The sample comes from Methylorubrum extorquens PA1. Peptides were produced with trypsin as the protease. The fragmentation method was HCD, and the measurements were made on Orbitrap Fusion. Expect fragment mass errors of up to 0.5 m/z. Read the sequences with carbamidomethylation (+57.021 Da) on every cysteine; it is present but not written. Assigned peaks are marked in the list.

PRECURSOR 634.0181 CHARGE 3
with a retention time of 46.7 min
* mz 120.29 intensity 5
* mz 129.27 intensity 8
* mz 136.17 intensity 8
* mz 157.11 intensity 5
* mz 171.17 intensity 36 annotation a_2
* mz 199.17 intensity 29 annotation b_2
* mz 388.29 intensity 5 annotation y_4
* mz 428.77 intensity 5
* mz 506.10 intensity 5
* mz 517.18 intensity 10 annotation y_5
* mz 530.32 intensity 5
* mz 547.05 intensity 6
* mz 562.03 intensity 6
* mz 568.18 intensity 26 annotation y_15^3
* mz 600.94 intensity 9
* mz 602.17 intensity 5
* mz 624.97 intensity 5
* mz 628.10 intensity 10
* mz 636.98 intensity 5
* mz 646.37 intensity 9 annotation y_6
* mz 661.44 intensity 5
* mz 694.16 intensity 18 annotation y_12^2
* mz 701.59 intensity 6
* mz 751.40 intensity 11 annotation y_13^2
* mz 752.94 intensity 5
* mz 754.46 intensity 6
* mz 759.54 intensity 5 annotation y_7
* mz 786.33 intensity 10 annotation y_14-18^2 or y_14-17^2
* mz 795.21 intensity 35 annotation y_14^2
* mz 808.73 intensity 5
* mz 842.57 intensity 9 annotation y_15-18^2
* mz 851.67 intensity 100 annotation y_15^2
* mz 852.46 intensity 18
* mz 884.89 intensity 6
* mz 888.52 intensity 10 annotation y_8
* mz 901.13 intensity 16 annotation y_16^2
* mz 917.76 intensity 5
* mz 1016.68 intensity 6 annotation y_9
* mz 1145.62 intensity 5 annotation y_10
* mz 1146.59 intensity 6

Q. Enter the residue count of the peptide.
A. Residue count: 17.

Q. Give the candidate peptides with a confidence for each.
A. VVLSDLKEKELEEAAAR - confident

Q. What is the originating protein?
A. Ketoacyl reductase (BK022_10030, A0A1S1P528), residues 34 to 50 (shared; other genes: 1).

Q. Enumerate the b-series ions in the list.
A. b2.

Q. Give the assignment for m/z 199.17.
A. At m/z 199.17 the ion is b_2, which denotes the first 2 residues (VV), charge 1+.